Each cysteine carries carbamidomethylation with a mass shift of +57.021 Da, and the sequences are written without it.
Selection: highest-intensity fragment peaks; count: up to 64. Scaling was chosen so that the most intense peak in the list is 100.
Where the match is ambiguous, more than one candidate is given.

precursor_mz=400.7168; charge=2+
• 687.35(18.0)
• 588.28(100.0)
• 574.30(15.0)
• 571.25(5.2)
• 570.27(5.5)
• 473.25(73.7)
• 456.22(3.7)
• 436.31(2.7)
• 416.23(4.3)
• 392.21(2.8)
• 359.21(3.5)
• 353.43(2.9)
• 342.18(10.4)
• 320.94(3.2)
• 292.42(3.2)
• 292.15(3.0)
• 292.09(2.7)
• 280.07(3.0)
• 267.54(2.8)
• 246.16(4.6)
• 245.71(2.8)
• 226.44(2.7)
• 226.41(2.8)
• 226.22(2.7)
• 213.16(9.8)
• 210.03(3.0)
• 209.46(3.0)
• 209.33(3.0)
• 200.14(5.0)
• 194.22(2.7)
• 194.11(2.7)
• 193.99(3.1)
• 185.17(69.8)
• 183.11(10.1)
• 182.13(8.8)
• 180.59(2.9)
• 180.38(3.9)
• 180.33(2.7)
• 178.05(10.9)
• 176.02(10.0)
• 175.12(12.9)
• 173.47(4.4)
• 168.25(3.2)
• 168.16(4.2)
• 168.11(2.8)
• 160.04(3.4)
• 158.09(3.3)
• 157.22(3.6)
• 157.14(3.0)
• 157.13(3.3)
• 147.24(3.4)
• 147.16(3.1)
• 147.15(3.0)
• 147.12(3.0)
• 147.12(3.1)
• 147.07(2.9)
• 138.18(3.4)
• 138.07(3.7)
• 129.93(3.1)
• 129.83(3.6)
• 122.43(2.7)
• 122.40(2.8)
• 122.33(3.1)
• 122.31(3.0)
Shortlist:
1. LVDGGPSR: 0.99
Chemical formula: C33H57N11O12
Mass error: +0.3 ppm
Intensity explained: 61%
Cleavages seen: 6 of 7
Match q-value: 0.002
Protein match: Large ribosomal subunit protein uL22 (rplV, Q1Q152)
Precursor neutral mass: 799.419 Da
Cleavage: one end was not made by the enzyme
Interpreted peaks:
* 588.28 = y6
* 473.25 = y5
* 185.17 = a2
* 687.35 = y7
* 175.12 = y1
* 342.18 = y3-NH3
* 213.16 = b2
* 570.27 = y6-H2O
* 571.25 = y6-NH3
* 416.23 = y4
* 456.22 = y5-NH3
* 359.21 = y3
* 158.09 = y1-NH3

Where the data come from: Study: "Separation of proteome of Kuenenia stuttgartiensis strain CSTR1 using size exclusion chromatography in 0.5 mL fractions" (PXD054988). The specimen is from Candidatus Kuenenia stuttgartensis. Sample conditions: run type: fraction series; strain: CSTR1; material: cell extract; extract: size exclusion fraction F4 (0.5 mL); fraction: F4. Protein digestion was performed with trypsin. The instrument in this experiment was Orbitrap Fusion; ions were fragmented by HCD.